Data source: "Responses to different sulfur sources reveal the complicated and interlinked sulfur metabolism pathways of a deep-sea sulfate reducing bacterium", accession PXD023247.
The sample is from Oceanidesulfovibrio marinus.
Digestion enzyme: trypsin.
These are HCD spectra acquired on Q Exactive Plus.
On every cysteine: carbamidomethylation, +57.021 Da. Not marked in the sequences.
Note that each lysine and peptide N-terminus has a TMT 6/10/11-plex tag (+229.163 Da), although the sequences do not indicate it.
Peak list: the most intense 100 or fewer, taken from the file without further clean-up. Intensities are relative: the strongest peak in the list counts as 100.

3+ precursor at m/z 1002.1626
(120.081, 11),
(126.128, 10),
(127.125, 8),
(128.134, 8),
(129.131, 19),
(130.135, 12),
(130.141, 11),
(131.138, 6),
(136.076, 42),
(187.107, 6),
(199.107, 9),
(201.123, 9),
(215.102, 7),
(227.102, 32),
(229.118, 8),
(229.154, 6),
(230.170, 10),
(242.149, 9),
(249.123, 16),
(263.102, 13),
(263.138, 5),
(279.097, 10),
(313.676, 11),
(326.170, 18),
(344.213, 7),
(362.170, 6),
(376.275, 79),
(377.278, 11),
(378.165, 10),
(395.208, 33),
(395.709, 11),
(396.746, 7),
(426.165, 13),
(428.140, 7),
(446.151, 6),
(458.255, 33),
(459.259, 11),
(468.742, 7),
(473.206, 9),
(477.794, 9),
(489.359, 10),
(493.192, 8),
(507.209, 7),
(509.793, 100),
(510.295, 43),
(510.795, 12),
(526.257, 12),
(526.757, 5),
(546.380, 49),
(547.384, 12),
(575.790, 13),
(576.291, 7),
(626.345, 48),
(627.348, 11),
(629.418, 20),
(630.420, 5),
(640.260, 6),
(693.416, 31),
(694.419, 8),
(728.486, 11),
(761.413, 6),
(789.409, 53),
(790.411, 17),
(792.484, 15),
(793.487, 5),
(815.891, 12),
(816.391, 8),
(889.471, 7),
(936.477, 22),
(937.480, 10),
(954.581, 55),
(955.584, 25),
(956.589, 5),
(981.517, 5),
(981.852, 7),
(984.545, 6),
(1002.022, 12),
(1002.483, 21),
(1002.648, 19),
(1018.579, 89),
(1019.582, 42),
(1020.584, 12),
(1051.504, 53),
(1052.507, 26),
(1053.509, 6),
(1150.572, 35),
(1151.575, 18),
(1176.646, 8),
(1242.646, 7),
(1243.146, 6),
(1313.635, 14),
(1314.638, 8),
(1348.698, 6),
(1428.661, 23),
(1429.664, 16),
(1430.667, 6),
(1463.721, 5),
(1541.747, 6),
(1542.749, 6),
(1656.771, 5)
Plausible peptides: {"NNPAYFDVYDIDGDGTPEVM[+15.9949]GIK": "99%"}
PTMs: oxidation on M20
Calculated monoisotopic mass: 3003.4577 Da
Error: +2.7 ppm
Bond coverage: 18 of 22
Precursor neutral mass: 3003.466 Da
Order not fixed by the main ion series: P3-A4, G13-D14, G15-T16, P17-E18
Annotation: y1+ at 376.275; y2+ at 489.359; y3+ at 546.380; y4+ at 693.416; y5+ at 792.484; y5++ at 396.746; y7+ at 1018.579; y7++ at 509.793; y9+ at 1176.646; y11+ at 1348.698; y12+ at 1463.721; b1+ at 344.213; b2+ at 458.255; b4+ at 626.345; b5+ at 789.409; b6+ at 936.477; b7+ at 1051.504; b8+ at 1150.572; b9+ at 1313.635; b10+ at 1428.661; b11+ at 1541.747; b12+ at 1656.771; y4-CH4SO+ at 629.418; y5-CH4SO+ at 728.486; y7-CH4SO+ at 954.581; y7-CH4SO++ at 477.794; a5+ at 761.413; int(DV-CO) at 187.107; int(TP) at 199.107; int(DI-CO) at 201.123; int(DV) at 215.102; int(PE) at 227.102; int(DI) at 229.118; int(FD) at 263.102; int(VY) at 263.138; int(YD) at 279.097; int(PEV) at 326.170; int(FDV) at 362.170; int(DVY) at 378.165; int(YFD) at 426.165; int(PEVM[+15.9949]) at 473.206; int(DVYD) at 493.192; int(YDID) at 507.209; imm. F at 120.081; imm. Y at 136.076; cleaved tag at 230.170; reporter at 126.128; reporter at 127.125; reporter at 128.134; reporter at 129.131; reporter at 130.135; reporter at 130.141; reporter at 131.138; y1+ M+1 at 377.278; b2+ M+1 at 459.259; y7++ M+1 at 510.295; y7++ M+2 at 510.795; y3+ M+1 at 547.384; b4+ M+1 at 627.348; y4-CH4SO+ M+1 at 630.420; y4+ M+1 at 694.419; b5+ M+1 at 790.411; y5+ M+1 at 793.487; b6+ M+1 at 937.480; y7-CH4SO+ M+1 at 955.584; y7-CH4SO+ M+2 at 956.589; y7+ M+1 at 1019.582; y7+ M+2 at 1020.584; b7+ M+1 at 1052.507; b7+ M+2 at 1053.509; b8+ M+1 at 1151.575; b9+ M+1 at 1314.638; b10+ M+1 at 1429.664; b10+ M+2 at 1430.667; b11+ M+1 at 1542.749